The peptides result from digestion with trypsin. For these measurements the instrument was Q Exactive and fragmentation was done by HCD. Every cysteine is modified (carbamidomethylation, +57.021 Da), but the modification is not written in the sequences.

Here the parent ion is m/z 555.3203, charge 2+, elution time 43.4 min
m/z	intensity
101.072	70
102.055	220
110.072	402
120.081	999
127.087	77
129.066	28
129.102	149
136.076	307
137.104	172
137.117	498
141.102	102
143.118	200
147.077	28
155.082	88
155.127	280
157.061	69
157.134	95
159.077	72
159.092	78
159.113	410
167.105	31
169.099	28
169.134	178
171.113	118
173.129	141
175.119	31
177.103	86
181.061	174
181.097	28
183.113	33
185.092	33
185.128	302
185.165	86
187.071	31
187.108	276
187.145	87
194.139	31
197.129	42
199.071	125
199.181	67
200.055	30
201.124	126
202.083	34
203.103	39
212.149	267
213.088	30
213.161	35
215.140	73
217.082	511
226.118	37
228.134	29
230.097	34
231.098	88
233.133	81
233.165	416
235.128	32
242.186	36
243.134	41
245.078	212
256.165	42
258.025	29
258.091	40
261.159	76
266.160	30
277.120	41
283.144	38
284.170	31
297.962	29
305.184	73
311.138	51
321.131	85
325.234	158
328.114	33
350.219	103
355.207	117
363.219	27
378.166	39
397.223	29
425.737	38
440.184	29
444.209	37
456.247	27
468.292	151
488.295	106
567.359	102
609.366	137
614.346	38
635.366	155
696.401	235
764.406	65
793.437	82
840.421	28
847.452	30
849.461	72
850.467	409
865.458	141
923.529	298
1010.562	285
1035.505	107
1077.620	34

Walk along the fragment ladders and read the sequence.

The precursor appears at m/z 555.3203 with charge 2+; its neutral mass is 1108.626 Da.

Beginning at water plus a proton (19.018), read the y ions from the C-terminus:
y1 155.127: +136.109 = K(+8.01)
y2 284.170: +129.043 = E
y3 355.207: +71.037 = A
y4 468.292: +113.085 = L/I
y5 567.359: +99.067 = V
y6 696.401: +129.042 = E
y? 923.529: +227.128 = a gap (could be A + R, or L/I + N, or Q + V, in either order)
y? 1010.562: +87.033 = S
Interval from the last y ion to the full peptide (MH+): 99.07 = V

Partial sequence: VS[227.128]EVLAEK[Label:13C(6)15N(2)]. I and L are not distinguished.

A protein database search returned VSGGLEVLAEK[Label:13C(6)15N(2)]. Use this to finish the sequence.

227.128 Da is GGL, whose residues add up to 227.127.
The peptide's calculated mass is 1108.622 Da.

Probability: 99%
Peak identities: 102.055 is imm. E, 137.117 is y1-H2O, 155.127 is y1, 159.113 is a2, 169.099 is b2-H2O, 187.108 is b2, 226.118 is b3-H2O, 266.160 is y2-H2O, 283.144 is b4-H2O, 284.170 is y2, 355.207 is y3, 468.292 is y4, 567.359 is y5, 696.401 is y6, 923.529 is y9, 1010.562 is y10